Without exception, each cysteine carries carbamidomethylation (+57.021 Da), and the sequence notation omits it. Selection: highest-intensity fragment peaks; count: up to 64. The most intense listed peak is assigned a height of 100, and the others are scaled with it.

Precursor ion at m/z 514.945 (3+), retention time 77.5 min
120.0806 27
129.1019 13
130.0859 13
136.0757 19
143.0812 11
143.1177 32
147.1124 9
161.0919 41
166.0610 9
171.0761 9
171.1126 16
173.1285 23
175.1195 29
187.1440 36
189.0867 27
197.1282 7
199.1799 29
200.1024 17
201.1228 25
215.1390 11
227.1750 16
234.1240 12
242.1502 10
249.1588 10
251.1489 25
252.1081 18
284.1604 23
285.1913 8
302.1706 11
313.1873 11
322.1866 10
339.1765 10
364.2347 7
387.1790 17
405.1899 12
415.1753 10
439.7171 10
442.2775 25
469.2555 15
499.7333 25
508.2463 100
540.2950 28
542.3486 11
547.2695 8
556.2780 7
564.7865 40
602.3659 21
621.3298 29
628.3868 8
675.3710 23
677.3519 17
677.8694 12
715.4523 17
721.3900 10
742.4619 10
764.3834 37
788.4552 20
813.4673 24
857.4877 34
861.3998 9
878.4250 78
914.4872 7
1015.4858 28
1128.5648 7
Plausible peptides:
1. TSLLLHNSHAFFR (very high, 99%)
Mods: none; Monoisotopic mass: 1541.8103 Da; Intensity explained: 61%; Protein: Fanconi anemia group D2 protein (FANCD2, Q9BXW9); Protein positions: 914-926; Order taken from the database: none
Peaks accounted for: 508.2463 is y8^2, 878.4250 is y7, 161.0919 is a2, 564.7865 is y9^2, 764.3834 is y6, 621.3298 is y10^2, 199.1799 is int(LL-28), 175.1195 is y1, 540.2950 is y4, 1015.4858 is y8, 189.0867 is b2, 120.0806 is immonium F, 201.1228 is int(SL), 499.7333 is y8-17^2, 251.1489 is int(LH), 284.1604 is b3-18, 173.1285 is int(SL-28), 252.1081 is int(HN), 677.3519 is y5, 227.1750 is int(LL), 469.2555 is y3, 677.8694 is y11^2, 302.1706 is b3, 439.7171 is y7^2, 322.1866 is y2, 721.3900 is y12^2, 339.1765 is y5^2, 171.0761 is b2-18, 861.3998 is y7-17, 364.2347 is int(LLH), 556.2780 is y9-17^2, 1128.5648 is y9

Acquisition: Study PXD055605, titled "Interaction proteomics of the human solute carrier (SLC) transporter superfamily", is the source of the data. The sample was prepared from Homo sapiens. Recorded for this sample: strain: HEK 293 Jump In T-REx; material: cells; genotype: overexpression of strep-HA-tagged SLC15A3; treatment: doxycycline induction; dose: 1 µg/mL doxycycline; time: 24 h induction; medium: high-glucose DMEM with 10% FBS; extract: StrepTactin affinity purification. The peptides result from digestion with trypsin. MS instrument: Q Exactive | fragmentation: HCD.